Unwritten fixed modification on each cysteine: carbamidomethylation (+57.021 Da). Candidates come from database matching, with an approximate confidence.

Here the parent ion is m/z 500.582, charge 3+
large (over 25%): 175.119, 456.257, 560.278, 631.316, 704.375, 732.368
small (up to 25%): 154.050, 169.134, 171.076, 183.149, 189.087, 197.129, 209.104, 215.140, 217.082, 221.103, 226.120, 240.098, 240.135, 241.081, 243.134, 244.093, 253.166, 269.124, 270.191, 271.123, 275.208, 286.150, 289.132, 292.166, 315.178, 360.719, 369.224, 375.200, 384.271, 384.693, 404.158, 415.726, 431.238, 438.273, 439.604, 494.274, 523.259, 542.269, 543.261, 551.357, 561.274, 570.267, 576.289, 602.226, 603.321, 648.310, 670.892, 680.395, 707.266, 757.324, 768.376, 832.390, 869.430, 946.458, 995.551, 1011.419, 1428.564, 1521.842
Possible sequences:
* LRADFEHAEQQR (prob. 99%)
Elemental formula: C63H98N22O21
Monoisotopic mass: 1498.7277 Da
Cleavages seen: 8 of 11
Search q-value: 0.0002
Residues whose order the peaks leave open: L1-R2, A3-D4
Labelled peaks:
| m/z | ion |
|---|---|
| 175.12 | y1 |
| 209.10 | internal HA |
| 253.17 | b2-NH3 |
| 270.19 | b2 |
| 286.15 | y2-NH3 |
| 384.69 | y6^2+ |
| 431.24 | y3 |
| 456.26 | b4 |
| 542.27 | y4-H2O |
| 543.26 | y4-NH3 |
| 560.28 | y4 |
| 603.32 | b5 |
| 631.32 | y5 |
| 704.38 | a6 |
| 732.37 | b6 |
| 768.38 | y6 |
| 869.43 | b7 |

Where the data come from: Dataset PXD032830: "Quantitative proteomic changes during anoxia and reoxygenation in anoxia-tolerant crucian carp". The study asks how the proteome of the anoxia-tolerant crucian carp responds to anoxia and reoxygenation. Brain, heart and liver from fish kept in normoxia, five days of anoxia, or five days of anoxia plus one day of reoxygenation (six fish per group) were analysed by label-free proteomics. Sample conditions: organism: Carassius carassius. The sample was digested using trypsin. The instrument used was Q Exactive.